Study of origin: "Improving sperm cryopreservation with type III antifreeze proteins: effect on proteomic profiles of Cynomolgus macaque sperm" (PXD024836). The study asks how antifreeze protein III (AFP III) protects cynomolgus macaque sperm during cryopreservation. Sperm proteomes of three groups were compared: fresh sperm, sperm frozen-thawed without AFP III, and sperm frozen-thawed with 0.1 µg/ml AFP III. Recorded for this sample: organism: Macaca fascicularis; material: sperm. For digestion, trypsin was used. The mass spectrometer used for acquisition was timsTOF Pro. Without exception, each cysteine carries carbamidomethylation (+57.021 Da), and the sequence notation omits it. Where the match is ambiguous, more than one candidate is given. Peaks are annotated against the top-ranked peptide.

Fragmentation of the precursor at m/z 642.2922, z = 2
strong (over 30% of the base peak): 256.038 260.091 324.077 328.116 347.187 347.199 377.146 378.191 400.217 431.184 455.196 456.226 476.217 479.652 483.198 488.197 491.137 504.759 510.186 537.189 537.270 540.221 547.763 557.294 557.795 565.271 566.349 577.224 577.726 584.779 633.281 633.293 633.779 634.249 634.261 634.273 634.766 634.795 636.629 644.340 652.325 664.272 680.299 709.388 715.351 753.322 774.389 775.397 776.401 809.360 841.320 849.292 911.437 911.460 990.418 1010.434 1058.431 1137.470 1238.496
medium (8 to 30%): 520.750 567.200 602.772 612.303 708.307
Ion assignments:
y3	347.187
y8(2+)	456.226
b5	510.186
y9(2+)	520.750
b6	567.200
y11(2+)	584.779
precursor-H2O(2+)	633.293
precursor-NH3(2+)	633.779
b7	680.299
y7	774.389
y8	911.460
b10-H2O	990.418
b11	1137.470
Sequence: DAGEHGLQEAEK
Probability correct: 0.99
Elemental formula: C52H82N16O22
Precursor mass error: -7.1 ppm
Share of listed intensity explained: 25%
Termini: one end was not made by the enzyme
Stretches of unproven order: A2-G3, Q8-E9, A10-E11